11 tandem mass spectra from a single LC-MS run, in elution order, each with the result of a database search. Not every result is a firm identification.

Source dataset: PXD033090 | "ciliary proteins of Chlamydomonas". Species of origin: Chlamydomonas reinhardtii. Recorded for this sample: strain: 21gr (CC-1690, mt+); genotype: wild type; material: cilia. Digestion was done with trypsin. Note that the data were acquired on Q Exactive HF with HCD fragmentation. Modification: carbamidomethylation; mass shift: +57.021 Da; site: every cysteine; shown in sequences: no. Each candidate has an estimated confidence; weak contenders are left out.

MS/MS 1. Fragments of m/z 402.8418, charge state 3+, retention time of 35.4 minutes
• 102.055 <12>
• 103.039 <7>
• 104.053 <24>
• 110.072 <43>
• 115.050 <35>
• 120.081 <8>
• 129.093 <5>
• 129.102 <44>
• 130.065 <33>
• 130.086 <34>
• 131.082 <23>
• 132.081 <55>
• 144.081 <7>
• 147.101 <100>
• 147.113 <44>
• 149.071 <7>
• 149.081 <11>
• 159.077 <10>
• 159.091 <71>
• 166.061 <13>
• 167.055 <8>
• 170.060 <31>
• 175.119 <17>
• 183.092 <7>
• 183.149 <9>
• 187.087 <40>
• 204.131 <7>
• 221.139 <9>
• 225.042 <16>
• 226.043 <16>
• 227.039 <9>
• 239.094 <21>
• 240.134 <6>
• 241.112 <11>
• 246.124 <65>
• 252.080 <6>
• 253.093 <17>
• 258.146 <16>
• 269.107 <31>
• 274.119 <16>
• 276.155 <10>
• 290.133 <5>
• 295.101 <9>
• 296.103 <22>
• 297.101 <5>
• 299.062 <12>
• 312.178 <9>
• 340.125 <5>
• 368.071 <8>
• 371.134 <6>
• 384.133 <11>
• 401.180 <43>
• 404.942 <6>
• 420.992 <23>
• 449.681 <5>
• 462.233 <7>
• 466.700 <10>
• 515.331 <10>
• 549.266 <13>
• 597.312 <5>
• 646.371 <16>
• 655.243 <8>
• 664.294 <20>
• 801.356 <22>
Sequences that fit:
#1 SWMHDSWEK isolated at M+1 (prob. 99%)
Modifications: none; Monoisotopic mass: 1204.4971 Da; Backbone bonds with an ion: 7 of 8; Protein match: Uncharacterized protein (CHLRE_09g392282v5, A0A2K3DE97)
Peak annotations: 102.06 (imm. E); 104.05 (imm. M); 110.07 (imm. H); 129.10 (y1-H2O); 130.09 (y1-NH3); 147.11 (y1); 159.09 (imm. W); 246.12 (a2); 258.15 (y2-H2O); 274.12 (b2); 276.16 (y2); 340.13 (internal HDS); 384.13 (internal MHD); 401.18 (y6++); 462.23 (y3); 466.70 (y7++); 549.27 (y4); 664.29 (y5); 801.36 (y6)

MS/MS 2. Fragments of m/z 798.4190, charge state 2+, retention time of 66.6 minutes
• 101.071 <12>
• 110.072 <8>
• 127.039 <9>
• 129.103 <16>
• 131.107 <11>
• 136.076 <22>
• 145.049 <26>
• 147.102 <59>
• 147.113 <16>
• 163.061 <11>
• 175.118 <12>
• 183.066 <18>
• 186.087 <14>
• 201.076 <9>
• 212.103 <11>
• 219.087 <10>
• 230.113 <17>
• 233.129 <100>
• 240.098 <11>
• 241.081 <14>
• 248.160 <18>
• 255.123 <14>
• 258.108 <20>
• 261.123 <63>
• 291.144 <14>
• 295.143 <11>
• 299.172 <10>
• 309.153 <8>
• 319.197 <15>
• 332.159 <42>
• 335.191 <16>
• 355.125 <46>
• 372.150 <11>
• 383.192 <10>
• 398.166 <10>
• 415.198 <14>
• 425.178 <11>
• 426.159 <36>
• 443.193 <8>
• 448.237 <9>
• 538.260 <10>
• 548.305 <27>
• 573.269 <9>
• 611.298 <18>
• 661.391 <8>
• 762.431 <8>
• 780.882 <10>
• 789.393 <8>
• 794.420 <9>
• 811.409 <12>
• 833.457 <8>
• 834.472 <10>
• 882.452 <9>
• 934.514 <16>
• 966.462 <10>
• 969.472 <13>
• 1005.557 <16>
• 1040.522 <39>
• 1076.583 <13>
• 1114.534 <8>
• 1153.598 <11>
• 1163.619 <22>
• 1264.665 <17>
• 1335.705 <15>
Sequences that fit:
#1 PYATSAATATLGGVSTK (prob. 99%)
Modifications: none; Monoisotopic mass: 1594.8203 Da; Backbone bonds with an ion: 13 of 16; Protein match: Pherophorin domain-containing protein (CHLRE_07g330750v5, A0A2K3DJV6)
Peak annotations: 129.10 (y1-H2O); 136.08 (imm. Y); 147.11 (y1); 212.10 (internal SAA-H2O); 230.11 (internal SAA); 233.13 (a2); 248.16 (y2); 261.12 (b2); 332.16 (b3); 335.19 (y3); 415.20 (b4-H2O); 548.31 (y6); 573.27 (b6-H2O); 661.39 (y7); 762.43 (y8); 833.46 (y9); 934.51 (y10); 1005.56 (y11); 1076.58 (y12); 1163.62 (y13); 1264.67 (y14); 1335.71 (y15)

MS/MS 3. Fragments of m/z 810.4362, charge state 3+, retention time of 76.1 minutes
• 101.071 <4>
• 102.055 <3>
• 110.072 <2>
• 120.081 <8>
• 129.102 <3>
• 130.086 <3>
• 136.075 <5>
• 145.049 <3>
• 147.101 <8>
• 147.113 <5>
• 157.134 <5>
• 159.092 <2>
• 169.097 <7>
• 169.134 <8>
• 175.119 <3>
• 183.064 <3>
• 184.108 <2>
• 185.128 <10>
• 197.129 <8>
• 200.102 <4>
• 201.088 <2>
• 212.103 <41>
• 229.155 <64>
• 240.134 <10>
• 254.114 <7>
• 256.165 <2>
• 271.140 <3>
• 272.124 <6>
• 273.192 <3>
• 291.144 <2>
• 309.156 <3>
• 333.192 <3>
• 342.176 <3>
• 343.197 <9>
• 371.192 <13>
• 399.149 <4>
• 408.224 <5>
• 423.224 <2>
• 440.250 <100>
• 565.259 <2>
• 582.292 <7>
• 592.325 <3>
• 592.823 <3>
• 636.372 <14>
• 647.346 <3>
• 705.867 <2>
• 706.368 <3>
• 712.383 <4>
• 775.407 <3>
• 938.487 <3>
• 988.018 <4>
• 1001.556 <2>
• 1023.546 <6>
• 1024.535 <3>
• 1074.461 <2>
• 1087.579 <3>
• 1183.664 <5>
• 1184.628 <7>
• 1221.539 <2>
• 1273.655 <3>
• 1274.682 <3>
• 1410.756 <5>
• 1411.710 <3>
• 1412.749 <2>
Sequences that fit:
#1 LAAQAVTQHVHGSGALLQQTGSVR (prob. 90%)
Modifications: none; Monoisotopic mass: 2428.2935 Da; Backbone bonds with an ion: 10 of 23; Protein match: Flagellar associated protein (CHLRE_14g614850v5, A0A2K3CXH6)
Peak annotations: 101.07 (imm. Q); 110.07 (imm. H); 157.13 (a2); 175.12 (y1); 185.13 (b2); 256.17 (b3); 647.35 (y6); 705.87 (y14++); 706.37 (b15-NH3++); 775.41 (y7); 938.49 (y18++); 988.02 (y19++); 1001.56 (y9); 1023.55 (y20++); 1087.58 (y21++); 1410.76 (y14); 1411.71 (b15-NH3)

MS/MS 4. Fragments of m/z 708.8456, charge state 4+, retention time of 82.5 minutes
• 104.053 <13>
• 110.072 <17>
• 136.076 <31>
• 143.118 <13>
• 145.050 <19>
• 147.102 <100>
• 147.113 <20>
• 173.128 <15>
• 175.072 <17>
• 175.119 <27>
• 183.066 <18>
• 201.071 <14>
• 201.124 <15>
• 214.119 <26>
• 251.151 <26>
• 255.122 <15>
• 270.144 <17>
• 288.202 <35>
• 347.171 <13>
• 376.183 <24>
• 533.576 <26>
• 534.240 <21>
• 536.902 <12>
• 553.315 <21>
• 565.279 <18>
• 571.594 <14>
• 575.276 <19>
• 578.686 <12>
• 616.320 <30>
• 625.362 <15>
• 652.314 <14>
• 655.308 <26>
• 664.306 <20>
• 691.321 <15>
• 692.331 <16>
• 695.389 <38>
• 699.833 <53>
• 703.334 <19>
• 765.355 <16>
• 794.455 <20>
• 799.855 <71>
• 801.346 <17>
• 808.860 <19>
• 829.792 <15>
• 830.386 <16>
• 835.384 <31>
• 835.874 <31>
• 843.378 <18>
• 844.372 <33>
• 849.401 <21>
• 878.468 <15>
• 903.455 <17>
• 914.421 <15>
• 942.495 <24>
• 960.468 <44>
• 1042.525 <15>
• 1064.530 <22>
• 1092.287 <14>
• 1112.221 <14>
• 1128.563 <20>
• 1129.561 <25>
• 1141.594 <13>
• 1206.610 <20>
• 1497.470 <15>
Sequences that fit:
#1 REHGPEHPNTATAMSALAGSLQAQGGDK isolated at M+1 (prob. 90%)
Modifications: none; Monoisotopic mass: 2830.3417 Da; Backbone bonds with an ion: 13 of 27; Protein match: AAA+ ATPase domain-containing protein (CHLRE_17g747247v5, A0A2K3CS49)
Peak annotations: 104.05 (imm. M); 110.07 (imm. H); 147.11 (y1); 376.18 (y4); 575.28 (y6); 655.31 (b12-H2O++); 664.31 (b12++); 691.32 (b13-NH3++); 699.83 (b13++); 703.33 (y7); 765.36 (b14++); 799.86 (b15-H2O++); 808.86 (b15++); 835.38 (b16-H2O++); 835.87 (b16-NH3++); 843.38 (b7); 844.37 (b16++); 849.40 (y26+++); 903.46 (y9); 960.47 (y10)

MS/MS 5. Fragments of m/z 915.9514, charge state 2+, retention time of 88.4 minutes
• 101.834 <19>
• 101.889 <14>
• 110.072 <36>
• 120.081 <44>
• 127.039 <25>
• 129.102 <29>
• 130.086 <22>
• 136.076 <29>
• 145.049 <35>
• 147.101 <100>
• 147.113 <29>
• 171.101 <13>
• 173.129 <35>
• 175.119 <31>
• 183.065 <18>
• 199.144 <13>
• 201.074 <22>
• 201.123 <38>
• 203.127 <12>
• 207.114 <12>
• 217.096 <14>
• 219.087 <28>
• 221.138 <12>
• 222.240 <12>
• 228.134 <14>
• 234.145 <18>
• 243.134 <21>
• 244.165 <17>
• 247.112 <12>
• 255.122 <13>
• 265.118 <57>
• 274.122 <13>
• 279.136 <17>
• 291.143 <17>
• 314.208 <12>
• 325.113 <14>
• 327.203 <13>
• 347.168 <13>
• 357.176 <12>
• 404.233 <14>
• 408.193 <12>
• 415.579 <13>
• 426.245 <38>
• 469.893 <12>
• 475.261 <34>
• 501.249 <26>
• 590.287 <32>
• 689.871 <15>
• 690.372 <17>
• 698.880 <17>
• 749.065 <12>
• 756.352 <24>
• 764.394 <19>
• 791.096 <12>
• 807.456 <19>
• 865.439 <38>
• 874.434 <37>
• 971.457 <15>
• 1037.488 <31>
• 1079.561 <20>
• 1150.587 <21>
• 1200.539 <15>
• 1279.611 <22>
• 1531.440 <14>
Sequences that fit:
#1 SISTYELYGQVN(deam)QATR (prob. 98%)
Modifications: deamidation on N12; Monoisotopic mass: 1829.8796 Da; Backbone bonds with an ion: 8 of 15
Peak annotations: 136.08 (imm. Y); 173.13 (a2); 175.12 (y1); 201.12 (b2); 475.26 (y4); 590.29 (y5); 874.43 (y8); 1037.49 (y9); 1150.59 (y10); 1279.61 (y11)

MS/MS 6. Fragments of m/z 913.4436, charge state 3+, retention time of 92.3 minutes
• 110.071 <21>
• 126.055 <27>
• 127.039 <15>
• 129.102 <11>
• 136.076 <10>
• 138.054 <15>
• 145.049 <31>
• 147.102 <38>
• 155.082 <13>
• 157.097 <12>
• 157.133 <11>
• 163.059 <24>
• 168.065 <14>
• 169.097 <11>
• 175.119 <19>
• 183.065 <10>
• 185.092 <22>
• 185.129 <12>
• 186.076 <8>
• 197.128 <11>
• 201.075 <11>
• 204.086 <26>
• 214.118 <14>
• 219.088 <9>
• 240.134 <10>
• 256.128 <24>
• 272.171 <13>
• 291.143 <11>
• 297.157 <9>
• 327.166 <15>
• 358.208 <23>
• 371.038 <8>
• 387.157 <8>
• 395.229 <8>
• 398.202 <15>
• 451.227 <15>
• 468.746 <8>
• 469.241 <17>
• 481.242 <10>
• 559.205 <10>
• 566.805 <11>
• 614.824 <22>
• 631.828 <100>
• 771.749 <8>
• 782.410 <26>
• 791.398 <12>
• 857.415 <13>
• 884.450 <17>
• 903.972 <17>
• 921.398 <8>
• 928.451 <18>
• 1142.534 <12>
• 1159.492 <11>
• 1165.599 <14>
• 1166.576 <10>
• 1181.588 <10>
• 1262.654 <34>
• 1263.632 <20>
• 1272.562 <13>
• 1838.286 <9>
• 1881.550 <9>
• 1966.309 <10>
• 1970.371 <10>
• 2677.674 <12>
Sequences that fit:
#1 SPAAAALLEEQEQEQDVAGAHTGSATR isolated at M+1 (prob. 90%)
Modifications: none; Monoisotopic mass: 2736.2951 Da; Backbone bonds with an ion: 8 of 26; Protein match: Uncharacterized protein (CHLRE_15g636600v5, A0A2K3CWI5)
Peak annotations: 110.07 (imm. H); 157.10 (a2); 175.12 (y1); 185.09 (b2); 256.13 (b3); 327.17 (b4); 398.20 (b5); 451.23 (b6-H2O); 469.24 (b6); 857.42 (y9); 928.45 (y10)

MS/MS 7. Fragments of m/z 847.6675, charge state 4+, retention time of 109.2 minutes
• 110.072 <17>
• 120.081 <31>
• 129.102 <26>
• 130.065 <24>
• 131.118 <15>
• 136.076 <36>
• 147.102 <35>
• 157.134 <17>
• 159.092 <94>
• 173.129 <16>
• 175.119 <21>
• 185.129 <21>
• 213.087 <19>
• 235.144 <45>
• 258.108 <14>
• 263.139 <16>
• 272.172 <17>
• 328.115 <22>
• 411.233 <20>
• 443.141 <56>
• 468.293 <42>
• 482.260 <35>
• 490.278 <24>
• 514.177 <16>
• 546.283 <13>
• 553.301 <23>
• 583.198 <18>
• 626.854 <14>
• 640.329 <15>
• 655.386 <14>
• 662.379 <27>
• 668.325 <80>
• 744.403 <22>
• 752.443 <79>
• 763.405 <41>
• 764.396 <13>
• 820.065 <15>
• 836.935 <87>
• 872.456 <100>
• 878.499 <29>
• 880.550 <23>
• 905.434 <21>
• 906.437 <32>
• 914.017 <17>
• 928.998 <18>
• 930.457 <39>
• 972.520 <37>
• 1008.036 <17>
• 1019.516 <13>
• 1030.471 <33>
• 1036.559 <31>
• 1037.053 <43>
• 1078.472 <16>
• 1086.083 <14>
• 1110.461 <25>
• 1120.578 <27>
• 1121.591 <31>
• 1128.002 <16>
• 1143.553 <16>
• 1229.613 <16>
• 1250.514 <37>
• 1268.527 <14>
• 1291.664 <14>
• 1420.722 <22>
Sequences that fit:
#1 YVPPSESGLPDDDASIAFSDAGLSDKPPASKPR isolated at M+1 (prob. 99%)
Modifications: none; Monoisotopic mass: 3385.6314 Da; Backbone bonds with an ion: 14 of 32; Protein match: SAM domain-containing protein (CHLRE_01g004550v5, A0A2K3E531)
Peak annotations: 120.08 (imm. F); 136.08 (imm. Y); 175.12 (y1); 235.14 (a2); 263.14 (b2); 272.17 (y2); 328.12 (internal PDD); 443.14 (internal PDDD); 514.18 (internal PDDDA); 626.85 (y12++); 655.39 (y6); 662.38 (y13++); 752.44 (y7); 763.41 (y15++); 836.94 (y16++); 872.46 (y17++); 929.00 (y18++); 930.46 (b9); 972.52 (y19++); 1008.04 (y20++)

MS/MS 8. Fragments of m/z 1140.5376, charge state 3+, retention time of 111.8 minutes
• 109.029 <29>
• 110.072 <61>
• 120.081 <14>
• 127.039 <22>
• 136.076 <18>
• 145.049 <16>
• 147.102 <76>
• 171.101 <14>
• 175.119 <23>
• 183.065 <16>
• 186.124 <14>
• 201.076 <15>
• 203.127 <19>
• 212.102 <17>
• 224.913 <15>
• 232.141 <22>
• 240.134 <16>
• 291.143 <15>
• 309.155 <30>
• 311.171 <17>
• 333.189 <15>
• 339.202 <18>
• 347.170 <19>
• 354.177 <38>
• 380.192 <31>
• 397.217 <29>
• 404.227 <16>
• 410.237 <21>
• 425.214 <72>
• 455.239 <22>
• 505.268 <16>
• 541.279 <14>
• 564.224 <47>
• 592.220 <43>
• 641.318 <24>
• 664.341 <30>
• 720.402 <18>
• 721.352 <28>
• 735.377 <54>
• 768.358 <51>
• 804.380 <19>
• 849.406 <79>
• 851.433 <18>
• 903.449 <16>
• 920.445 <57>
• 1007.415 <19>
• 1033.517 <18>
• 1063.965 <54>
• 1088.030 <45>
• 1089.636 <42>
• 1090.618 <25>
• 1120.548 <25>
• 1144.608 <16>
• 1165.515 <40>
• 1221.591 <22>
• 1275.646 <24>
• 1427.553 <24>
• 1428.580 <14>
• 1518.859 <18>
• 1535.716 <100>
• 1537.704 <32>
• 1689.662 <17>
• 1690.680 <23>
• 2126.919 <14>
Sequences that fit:
#1 AGGPAAPAAAPLQAM(ox)PGGCGYPGCTSLAGASETATGR isolated at M+2 (prob. 90%)
Modifications: oxidation on M15; Monoisotopic mass: 3416.5548 Da; Backbone bonds with an ion: 18 of 36; Protein match: MYND-type domain-containing protein (CHLRE_02g087000v5, A0A2K3E0Z5)
Peak annotations: 136.08 (imm. Y); 175.12 (y1); 212.10 (internal GGP); 232.14 (y2); 240.13 (internal PAA); 311.17 (internal AAPA); 333.19 (y3); 339.20 (internal PLQ); 354.18 (b5); 397.22 (a6); 404.23 (y4); 410.24 (internal APLQ); 425.21 (b6); 505.27 (y5); 592.22 (internal PGGCGY); 664.34 (b9); 721.35 (y7); 735.38 (b10); 768.36 (y16++); 849.41 (y9); 920.45 (y10); 1033.52 (y11); 1063.97 (y22++); 1120.55 (y12); 1144.61 (b14); 1221.59 (y13); 1535.72 (y16); 2126.92 (y22)

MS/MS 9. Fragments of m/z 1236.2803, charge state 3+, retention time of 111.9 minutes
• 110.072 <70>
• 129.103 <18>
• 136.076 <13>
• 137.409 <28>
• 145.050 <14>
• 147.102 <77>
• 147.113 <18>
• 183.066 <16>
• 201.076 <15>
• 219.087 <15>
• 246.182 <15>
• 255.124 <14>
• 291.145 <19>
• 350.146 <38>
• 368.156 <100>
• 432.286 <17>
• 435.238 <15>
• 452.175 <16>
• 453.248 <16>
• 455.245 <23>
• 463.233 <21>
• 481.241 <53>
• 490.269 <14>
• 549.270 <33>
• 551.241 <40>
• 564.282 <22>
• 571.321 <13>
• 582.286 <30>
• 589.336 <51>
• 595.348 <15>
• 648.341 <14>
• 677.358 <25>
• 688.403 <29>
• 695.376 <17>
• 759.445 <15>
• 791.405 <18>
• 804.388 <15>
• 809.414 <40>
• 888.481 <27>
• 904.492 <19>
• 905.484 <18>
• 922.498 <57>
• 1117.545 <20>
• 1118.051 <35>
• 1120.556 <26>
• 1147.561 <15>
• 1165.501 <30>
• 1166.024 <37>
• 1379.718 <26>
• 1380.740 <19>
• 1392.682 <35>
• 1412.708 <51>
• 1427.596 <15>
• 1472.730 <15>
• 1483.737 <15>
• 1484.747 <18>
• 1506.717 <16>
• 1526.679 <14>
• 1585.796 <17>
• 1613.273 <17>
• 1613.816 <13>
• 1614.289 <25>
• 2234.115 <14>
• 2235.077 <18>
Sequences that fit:
#1 ETHITLNIPGCHVPWASAHTAPSEGGVYQYSVVK isolated at M+1 (prob. 90%)
Modifications: only the fixed ones; Monoisotopic mass: 3704.8046 Da; Backbone bonds with an ion: 13 of 33
Peak annotations: 110.07 (imm. H); 129.10 (y1-H2O); 136.08 (imm. Y); 147.11 (y1); 246.18 (y2); 350.15 (b3-H2O); 368.16 (b3); 432.29 (y4); 453.25 (b8-NH3++); 463.23 (b4-H2O); 481.24 (b4); 551.24 (internal PGCHV); 564.28 (b5-H2O); 582.29 (b5); 595.35 (y5); 677.36 (b6-H2O); 695.38 (b6); 791.41 (b7-H2O); 809.41 (b7); 904.49 (b8-H2O); 905.48 (b8-NH3); 922.50 (b8); 1117.55 (y21++); 1118.05 (y21++ iso1); 1147.56 (b21++); 1392.68 (y26++); 1412.71 (y13); 1472.73 (b13); 1483.74 (y14); 1484.75 (y14 iso1); 1613.27 (y30++); 2234.12 (y21)

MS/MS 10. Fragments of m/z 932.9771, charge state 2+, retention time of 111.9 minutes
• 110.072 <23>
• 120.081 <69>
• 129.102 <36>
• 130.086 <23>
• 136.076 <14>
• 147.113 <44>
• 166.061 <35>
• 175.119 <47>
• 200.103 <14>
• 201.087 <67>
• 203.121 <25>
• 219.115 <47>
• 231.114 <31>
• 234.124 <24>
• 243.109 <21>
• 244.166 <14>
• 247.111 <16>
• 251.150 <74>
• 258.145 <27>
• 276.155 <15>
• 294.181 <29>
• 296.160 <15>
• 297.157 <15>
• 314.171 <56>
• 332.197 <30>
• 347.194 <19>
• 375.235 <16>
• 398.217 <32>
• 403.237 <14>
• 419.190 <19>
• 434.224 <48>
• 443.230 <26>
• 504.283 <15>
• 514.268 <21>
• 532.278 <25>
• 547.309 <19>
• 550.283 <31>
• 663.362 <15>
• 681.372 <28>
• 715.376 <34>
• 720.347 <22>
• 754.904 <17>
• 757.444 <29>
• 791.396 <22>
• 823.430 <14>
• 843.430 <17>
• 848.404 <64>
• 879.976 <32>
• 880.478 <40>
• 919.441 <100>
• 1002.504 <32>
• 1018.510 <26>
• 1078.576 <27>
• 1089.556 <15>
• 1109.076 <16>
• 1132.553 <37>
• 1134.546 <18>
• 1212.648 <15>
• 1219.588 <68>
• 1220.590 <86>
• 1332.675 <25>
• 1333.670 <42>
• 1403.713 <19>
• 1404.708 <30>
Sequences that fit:
#1 EALFALSNVAGANCATVR isolated at M+1 (prob. 99%)
Modifications: only the fixed ones; Monoisotopic mass: 1862.9309 Da; Backbone bonds with an ion: 12 of 17; Protein match: Importin subunit alpha (CHLRE_02g094350v5, A0A2K3E1G3)
Peak annotations: 120.08 (imm. F); 175.12 (y1); 200.10 (internal AGA); 201.09 (b2); 243.11 (internal GAN); 296.16 (b3-H2O); 314.17 (b3); 332.20 (internal ALF); 375.24 (y3); 403.24 (internal ALFA); 443.23 (b4-H2O); 504.28 (a5); 514.27 (b5-H2O); 532.28 (b5); 720.35 (y6); 823.43 (y16-H2O++); 848.40 (y8); 919.44 (y9); 1018.51 (y10); 1132.55 (y11); 1219.59 (y12); 1220.59 (y12 iso1); 1332.68 (y13); 1333.67 (y13 iso1); 1403.71 (y14); 1404.71 (y14 iso1)

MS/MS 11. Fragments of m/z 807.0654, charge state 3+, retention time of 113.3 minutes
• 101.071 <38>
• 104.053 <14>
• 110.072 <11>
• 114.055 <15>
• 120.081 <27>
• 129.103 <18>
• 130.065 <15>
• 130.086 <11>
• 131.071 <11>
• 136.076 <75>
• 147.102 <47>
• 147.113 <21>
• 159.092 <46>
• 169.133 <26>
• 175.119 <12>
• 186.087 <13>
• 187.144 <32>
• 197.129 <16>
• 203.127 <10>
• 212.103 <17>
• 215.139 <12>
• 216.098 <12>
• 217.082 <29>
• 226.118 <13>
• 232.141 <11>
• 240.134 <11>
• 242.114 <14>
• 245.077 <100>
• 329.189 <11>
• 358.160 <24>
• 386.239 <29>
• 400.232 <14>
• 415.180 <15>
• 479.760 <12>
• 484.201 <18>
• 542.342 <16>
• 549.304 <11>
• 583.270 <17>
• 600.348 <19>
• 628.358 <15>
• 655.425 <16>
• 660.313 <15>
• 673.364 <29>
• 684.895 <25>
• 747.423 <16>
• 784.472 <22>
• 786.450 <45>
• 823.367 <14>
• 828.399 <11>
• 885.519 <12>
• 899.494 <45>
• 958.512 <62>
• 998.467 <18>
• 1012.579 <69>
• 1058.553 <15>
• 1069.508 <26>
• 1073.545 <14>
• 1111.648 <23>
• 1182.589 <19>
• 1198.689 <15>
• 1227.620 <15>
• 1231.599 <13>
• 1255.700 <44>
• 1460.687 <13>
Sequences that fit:
#1 RYPQDYYNSMNTVLAQELGR isolated at M+1 (prob. 75%)
Peak annotations: 101.07 (imm. Q); 104.05 (imm. M); 136.08 (imm. Y); 175.12 (y1); 232.14 (y2); 660.31 (b5); 673.36 (y6); 786.45 (y7); 885.52 (y8)